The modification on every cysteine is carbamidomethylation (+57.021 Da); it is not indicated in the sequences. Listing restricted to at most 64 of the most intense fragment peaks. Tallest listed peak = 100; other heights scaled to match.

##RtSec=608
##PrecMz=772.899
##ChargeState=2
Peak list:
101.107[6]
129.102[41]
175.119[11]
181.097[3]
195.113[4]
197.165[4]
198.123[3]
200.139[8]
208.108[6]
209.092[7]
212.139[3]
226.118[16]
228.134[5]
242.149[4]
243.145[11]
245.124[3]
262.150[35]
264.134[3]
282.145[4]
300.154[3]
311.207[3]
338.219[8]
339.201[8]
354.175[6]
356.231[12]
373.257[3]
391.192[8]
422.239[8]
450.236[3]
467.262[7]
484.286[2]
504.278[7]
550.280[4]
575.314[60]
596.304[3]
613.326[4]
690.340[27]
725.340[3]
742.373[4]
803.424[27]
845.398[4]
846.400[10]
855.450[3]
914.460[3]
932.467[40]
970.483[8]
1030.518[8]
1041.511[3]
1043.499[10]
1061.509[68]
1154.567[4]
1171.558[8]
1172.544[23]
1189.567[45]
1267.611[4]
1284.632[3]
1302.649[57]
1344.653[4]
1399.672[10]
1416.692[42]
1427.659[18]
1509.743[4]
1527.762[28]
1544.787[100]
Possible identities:
  KNLQEEIDALESR: 99%
Formula: C64H109N19O25
Calculated mass: 1543.7842 Da
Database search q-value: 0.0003
Measured neutral mass: 1543.783 Da
Order not shown by the fragments: none
Annotation:
- 101.107: a1
- 175.119: y1
- 200.139: int. NL-CO
- 226.118: b2-NH3
- 228.134: int. NL
- 242.149: int. LQ
- 243.145: b2
- 245.124: y2-NH3
- 262.150: y2
- 300.154: int. IDA
- 338.219: b3-H2O
- 339.201: b3-NH3
- 356.231: b3
- 391.192: y3
- 467.262: b4-NH3
- 484.286: b4
- 504.278: y4
- 575.314: y5
- 596.304: b5-NH3
- 613.326: b5
- 690.340: y6
- 725.340: b6-NH3
- 742.373: b6
- 803.424: y7
- 855.450: b7
- 914.460: y8-H2O
- 932.467: y8
- 970.483: b8
- 1041.511: b9
- 1043.499: y9-H2O
- 1061.509: y9
- 1171.558: y10-H2O
- 1172.544: y10-NH3
- 1189.567: y10
- 1284.632: y11-H2O
- 1302.649: y11
- 1399.672: y12-NH3
- 1416.692: y12
- 1544.787: precursor

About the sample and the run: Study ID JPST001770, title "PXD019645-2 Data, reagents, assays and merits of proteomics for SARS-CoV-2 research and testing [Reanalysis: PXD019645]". Digestion enzyme: trypsin. Source instrument: Orbitrap Fusion Lumos.